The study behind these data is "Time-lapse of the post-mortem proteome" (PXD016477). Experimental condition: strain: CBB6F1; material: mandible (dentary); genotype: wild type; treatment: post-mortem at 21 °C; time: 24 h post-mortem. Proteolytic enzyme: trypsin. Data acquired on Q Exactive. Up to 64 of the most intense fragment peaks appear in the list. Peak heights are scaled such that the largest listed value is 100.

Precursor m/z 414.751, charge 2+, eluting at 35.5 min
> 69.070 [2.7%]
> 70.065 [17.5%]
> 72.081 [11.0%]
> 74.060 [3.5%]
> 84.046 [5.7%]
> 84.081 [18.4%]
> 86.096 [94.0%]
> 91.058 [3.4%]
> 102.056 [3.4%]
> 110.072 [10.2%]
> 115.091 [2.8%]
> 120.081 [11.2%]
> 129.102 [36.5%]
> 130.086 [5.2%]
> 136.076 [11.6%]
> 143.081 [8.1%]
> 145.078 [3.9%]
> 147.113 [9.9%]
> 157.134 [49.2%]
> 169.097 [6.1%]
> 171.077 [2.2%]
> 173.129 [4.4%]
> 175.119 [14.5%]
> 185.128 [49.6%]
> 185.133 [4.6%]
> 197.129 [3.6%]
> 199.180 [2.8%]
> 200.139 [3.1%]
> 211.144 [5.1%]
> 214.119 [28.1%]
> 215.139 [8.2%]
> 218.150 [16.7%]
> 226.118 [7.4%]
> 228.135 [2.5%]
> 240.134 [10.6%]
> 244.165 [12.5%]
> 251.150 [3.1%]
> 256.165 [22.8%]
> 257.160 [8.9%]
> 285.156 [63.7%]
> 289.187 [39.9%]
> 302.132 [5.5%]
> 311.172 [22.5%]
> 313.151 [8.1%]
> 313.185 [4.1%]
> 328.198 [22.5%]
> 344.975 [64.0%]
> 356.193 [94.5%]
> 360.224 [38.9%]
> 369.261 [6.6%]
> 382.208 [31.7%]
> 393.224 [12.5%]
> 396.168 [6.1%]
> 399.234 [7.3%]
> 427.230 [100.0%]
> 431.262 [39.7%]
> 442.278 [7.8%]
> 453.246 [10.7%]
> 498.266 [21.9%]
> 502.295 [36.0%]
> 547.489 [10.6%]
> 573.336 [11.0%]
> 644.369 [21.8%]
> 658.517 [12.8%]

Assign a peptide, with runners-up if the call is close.
- IAAAAAAAAK [very high]

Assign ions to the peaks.
84.081	immonium K-NH3
86.096	immonium L/I
129.102	y1-H2O
130.086	y1-NH3
147.113	y1
157.134	a2
185.128	b2
200.139	y2-H2O
214.119	AAA internal
218.150	y2
256.165	b3
285.156	AAAA internal
289.187	y3
360.224	y4
431.262	y5
502.295	y6
573.336	y7
644.369	y8

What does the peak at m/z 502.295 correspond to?
m/z 502.295 = y6; the last 6 residues (AAAAAK), charge 1+.